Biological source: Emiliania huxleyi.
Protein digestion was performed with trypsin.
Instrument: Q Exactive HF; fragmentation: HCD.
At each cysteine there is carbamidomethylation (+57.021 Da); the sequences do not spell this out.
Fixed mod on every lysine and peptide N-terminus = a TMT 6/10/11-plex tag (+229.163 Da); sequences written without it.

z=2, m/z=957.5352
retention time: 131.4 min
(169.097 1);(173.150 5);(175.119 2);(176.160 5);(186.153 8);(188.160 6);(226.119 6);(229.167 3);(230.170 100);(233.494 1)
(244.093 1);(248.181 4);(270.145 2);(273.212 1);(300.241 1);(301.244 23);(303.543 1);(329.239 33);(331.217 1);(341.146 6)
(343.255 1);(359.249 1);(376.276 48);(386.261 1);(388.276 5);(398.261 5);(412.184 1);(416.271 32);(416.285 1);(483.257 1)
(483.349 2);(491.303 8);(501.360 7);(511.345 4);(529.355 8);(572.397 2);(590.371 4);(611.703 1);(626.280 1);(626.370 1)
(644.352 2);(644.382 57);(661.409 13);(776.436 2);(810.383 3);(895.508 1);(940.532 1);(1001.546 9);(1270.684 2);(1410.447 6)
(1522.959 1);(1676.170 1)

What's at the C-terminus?
Lysine, symbol K.

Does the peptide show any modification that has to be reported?
None to report.

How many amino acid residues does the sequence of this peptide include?
14 residues.

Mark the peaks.
- 230.170: intact tag
- 644.382: b(4)
- 376.276: y(1)
- 329.239: b(1)
- 416.271: b(2)
- 301.244: a(1)
- 661.409: y(4)
- 1001.546: y(7)
- 491.303: y(2)
- 529.355: b(3)
- 501.360: a(3)
- 341.146: internal-PQD
- 226.119: internal-PQ
- 398.261: b(2)-H2O
- 388.276: a(2)
- 590.371: y(3)
- 511.345: b(3)-H2O
- 1270.684: y(10)
- 776.436: y(5)
- 270.145: internal-PAT
- 895.508: b(7)-H2O
- 412.184: internal-PQDA
- 359.249: y(1)-NH3
- 626.370: b(4)-H2O
- 244.093: internal-QD
- 626.280: internal-PQDAVD
- 169.097: internal-PA

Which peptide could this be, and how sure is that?
VSIDPATPQDAVDK
Estimated probability: 0.99

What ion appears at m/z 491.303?
The identity of the m/z 491.303 peak is y(2): the last 2 residues (DK), charge 1+.